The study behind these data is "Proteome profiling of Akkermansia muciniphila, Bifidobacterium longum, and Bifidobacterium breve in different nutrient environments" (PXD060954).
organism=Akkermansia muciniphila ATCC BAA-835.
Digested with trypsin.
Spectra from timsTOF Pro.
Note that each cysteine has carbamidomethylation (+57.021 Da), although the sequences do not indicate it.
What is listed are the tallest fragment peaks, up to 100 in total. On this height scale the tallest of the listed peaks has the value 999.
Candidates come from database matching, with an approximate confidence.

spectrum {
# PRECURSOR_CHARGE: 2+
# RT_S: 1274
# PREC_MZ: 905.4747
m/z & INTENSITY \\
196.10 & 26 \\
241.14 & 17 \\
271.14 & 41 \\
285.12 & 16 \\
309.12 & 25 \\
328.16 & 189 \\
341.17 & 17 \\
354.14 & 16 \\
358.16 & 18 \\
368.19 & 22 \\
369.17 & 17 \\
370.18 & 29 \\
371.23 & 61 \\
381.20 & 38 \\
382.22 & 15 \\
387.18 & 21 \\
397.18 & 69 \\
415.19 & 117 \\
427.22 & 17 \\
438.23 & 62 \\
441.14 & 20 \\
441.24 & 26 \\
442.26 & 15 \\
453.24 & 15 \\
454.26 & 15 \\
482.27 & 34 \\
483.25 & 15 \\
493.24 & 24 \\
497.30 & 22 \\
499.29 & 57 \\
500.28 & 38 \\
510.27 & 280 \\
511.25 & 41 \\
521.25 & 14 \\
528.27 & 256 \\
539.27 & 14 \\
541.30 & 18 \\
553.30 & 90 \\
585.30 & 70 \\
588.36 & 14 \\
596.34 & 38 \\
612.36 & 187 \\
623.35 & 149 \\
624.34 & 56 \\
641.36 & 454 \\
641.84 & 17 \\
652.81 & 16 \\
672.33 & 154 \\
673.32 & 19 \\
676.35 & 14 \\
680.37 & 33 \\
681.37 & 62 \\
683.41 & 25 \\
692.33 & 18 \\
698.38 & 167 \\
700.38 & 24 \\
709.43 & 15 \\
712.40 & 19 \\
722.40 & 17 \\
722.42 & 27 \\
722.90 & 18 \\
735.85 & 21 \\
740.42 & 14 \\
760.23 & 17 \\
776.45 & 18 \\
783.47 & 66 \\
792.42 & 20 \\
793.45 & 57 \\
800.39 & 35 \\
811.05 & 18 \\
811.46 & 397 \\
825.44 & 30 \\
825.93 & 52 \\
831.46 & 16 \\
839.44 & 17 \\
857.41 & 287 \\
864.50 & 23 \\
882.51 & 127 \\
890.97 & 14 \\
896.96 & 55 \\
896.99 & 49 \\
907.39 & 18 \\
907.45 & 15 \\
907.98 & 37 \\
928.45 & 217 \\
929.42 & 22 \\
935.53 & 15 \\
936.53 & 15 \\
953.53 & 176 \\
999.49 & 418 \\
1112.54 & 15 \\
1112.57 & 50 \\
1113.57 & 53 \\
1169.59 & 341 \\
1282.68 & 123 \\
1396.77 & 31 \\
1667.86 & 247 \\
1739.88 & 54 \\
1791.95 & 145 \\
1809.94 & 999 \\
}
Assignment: AAQGSLIGIAAGQSFGSFK
Probability correct: 0.99
Mods: none | Molecular formula: C81H128N22O25 | Matched intensity: 78% | Backbone bonds with an ion: 14 of 18 | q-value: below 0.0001 | From protein: Outer membrane autotransporter barrel domain protein (Amuc_0687, B2UPY9) | Neutral mass: 1808.935 Da
Peak identities: 1809.94 precursor, 641.36 b(7), 999.49 y(10), 811.46 b(9), 1169.59 y(12), 857.41 y(8), 510.27 b(6)-H2O, 528.27 b(6), 1667.86 y(17), 928.45 y(9), 328.16 b(4), 953.53 b(11), 698.38 b(8), 672.33 y(6), 623.35 b(7)-H2O, 882.51 b(10), 1282.68 y(13), 415.19 b(5), 585.30 y(5), 397.18 b(5)-H2O, 783.47 a(9), 438.23 y(4), 371.23 int. GSLI, 793.45 b(9)-H2O, 624.34 b(7)-NH3, 896.96 precursor-NH3²⁺, 1113.57 y(11) M+1, 825.93 y(17)-NH3²⁺, 1112.57 y(11), 511.25 b(6)-NH3, 271.14 b(3), 500.28 a(6), 800.39 y(7), 680.37 b(8)-H2O, 825.44 y(17)-H2O²⁺, 864.50 b(10)-H2O, 641.84 y(13)²⁺, 936.53 b(11)-NH3, 935.53 b(11)-H2O